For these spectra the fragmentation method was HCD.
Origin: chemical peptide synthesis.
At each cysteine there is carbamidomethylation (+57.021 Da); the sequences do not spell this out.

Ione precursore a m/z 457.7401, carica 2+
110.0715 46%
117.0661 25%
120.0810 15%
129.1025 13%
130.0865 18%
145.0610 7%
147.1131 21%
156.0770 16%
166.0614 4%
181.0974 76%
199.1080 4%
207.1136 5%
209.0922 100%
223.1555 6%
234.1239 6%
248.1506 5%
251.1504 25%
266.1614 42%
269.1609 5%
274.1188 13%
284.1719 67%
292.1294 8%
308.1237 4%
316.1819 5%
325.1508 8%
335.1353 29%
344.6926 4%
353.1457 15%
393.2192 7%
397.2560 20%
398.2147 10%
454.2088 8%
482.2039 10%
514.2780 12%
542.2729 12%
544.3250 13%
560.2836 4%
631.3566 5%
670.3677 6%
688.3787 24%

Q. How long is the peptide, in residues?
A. The peptide has 8 residues.

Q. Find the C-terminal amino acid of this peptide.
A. It is lysine (K).

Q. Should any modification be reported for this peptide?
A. No, nothing to report.

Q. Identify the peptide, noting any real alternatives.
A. EPGSFLHK
ID confidence: secure

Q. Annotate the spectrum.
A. 110.0715 -> H immonium, 117.0661 -> internal GS-CO, 120.0810 -> F immonium, 129.1025 -> y1-H2O, 130.0865 -> y1-NH3, 145.0610 -> internal GS, 147.1131 -> y1, 199.1080 -> a2, 209.0922 -> b2-H2O, 223.1555 -> internal LH-CO, 251.1504 -> internal LH, 266.1614 -> y2-H2O, 274.1188 -> internal GSF-H2O, 284.1719 -> y2, 292.1294 -> internal GSF, 316.1819 -> y5^2, 344.6926 -> y6^2, 353.1457 -> b4-H2O, 393.2192 -> y7^2, 397.2560 -> y3, 544.3250 -> y4, 631.3566 -> y5, 670.3677 -> y6-H2O, 688.3787 -> y6

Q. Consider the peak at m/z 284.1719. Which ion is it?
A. It is y2 at m/z 284.1719: the last 2 residues (HK), charge 1+.